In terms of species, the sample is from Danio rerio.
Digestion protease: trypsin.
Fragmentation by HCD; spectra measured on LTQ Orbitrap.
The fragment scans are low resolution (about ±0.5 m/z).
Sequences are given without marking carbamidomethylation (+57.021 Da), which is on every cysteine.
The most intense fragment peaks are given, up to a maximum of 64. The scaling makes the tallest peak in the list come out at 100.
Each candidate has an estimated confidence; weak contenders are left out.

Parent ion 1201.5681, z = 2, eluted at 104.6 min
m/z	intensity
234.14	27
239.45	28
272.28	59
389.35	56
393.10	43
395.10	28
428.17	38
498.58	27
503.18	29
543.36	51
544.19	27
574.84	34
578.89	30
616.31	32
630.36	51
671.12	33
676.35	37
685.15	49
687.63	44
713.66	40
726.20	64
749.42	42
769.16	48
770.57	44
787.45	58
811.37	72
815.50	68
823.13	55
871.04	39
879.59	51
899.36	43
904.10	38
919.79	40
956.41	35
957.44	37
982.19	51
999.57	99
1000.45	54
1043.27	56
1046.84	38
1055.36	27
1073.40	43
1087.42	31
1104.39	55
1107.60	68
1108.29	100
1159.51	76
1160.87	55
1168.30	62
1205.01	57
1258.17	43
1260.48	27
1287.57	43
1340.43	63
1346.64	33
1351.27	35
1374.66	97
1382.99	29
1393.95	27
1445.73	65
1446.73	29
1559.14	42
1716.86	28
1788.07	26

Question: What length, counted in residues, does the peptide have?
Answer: 22 residues.

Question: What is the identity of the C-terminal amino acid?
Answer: Arginine (R)

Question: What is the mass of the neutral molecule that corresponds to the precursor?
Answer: From (m/z − 1.00728) × 2 we get 2401.122 Da.

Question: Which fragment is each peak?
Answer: 272.28 [y2 +PR] | 815.50 [y7] | 999.57 [y9 +PS] | 1159.51 [y10 +C] | 1287.57 [y11 +Q] | 1374.66 [y12 +S] | 1445.73 [y13 +A] | 1107.60 [y20²⁺] | 503.18 [b5] | 616.31 [b6 +I] | 957.44 [b9 +DLL] | 428.17 [b4-H2O] | 1000.45 [y9 13C] | 1446.73 [y13 13C]

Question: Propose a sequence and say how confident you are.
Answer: GMPCGIDLLASQCPSPPSYVPR
Reliability: 0.99

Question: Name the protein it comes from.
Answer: UDP-glucuronosyltransferase (ugt1b1, D3XD60), residues 175 to 196.

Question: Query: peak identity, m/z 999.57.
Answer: The peak at m/z 999.57 belongs to y9, i.e. the last 9 residues (PSPPSYVPR), charge 1+.